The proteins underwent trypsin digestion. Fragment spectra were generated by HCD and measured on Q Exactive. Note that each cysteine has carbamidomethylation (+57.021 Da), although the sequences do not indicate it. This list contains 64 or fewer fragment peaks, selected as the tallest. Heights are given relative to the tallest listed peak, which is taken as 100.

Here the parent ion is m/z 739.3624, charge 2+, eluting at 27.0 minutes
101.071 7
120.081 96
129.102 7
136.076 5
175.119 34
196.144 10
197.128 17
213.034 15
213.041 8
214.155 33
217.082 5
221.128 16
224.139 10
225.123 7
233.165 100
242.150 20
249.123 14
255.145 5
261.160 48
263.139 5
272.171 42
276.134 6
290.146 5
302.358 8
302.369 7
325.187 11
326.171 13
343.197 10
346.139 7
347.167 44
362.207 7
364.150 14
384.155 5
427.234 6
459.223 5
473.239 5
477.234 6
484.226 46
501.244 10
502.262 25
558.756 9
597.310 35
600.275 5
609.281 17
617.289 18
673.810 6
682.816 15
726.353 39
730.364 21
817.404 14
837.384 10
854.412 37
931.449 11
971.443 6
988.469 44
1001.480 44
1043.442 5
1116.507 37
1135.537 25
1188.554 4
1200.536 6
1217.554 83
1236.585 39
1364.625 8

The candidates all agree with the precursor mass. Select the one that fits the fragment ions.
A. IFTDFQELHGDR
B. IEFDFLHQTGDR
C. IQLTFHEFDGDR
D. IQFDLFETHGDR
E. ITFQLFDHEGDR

A, IFTDFQELHGDR.

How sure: probable
Explained peaks: 101.071 (imm(Q)); 120.081 (imm(F)); 175.119 (y1); 217.082 (internal TD); 221.128 (internal FT-CO); 233.165 (a2); 249.123 (internal FT); 261.160 (b2); 276.134 (internal FQ); 290.146 (y2); 346.139 (internal FTD-H2O); 347.167 (y3); 362.207 (b3); 364.150 (internal FTD); 459.223 (b4-H2O); 477.234 (b4); 484.226 (y4); 501.244 (y8^2+); 558.756 (y9^2+); 597.310 (y5); 600.275 (y10-H2O^2+); 609.281 (y10^2+); 673.810 (y11-H2O^2+); 682.816 (y11^2+); 726.353 (y6); 837.384 (y7-NH3); 854.412 (y7); 1001.480 (y8); 1116.507 (y9); 1200.536 (y10-NH3); 1217.554 (y10); 1364.625 (y11)
Likely interfering peptide: QLTFGNSIDTEPR (2+, m/z 739.37): 242.150 (b2); 272.171 (y2); 343.197 (b3); 502.262 (y4); 617.289 (y5); 817.404 (y7); 931.449 (y8); 988.469 (y9); 1135.537 (y10); 1236.585 (y11)